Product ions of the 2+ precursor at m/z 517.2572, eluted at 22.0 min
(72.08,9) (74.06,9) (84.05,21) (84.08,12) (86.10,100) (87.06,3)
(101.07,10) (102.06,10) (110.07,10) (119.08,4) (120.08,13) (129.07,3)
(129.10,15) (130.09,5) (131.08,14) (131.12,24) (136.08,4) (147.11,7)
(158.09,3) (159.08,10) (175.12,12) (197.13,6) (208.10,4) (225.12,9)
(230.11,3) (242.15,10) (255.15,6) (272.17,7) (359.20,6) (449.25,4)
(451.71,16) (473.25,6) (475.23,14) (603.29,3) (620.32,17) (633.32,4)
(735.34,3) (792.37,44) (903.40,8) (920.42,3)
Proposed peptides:
- LQGDFNSPR	confident, 99%
Elemental formula: C44H68N14O15 | Error: +1.0 ppm | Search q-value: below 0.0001 | Order not fixed by the main ion series: none
Annotation: y1 at 175.12, y2 at 272.17, y3 at 359.20, y4 at 473.25, y5 at 620.32, y6 at 735.34, y7 at 792.37, y8 at 920.42, b2 at 242.15, y1-NH3 at 158.09, y2-NH3 at 255.15, y5-NH3 at 603.29, y8-NH3 at 903.40, y8-H2O^2 at 451.71, b2-NH3 at 225.12, Q-NH3 immonium at 84.05, L/I immonium at 86.10, N immonium at 87.06, Q immonium at 101.07, F immonium at 120.08

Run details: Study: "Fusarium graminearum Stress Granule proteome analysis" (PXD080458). Material from Fusarium graminearum was analysed. Experimental condition: extract: stress granule-enriched fraction. Proteins were subjected to digestion with trypsin. Data acquired on Q Exactive.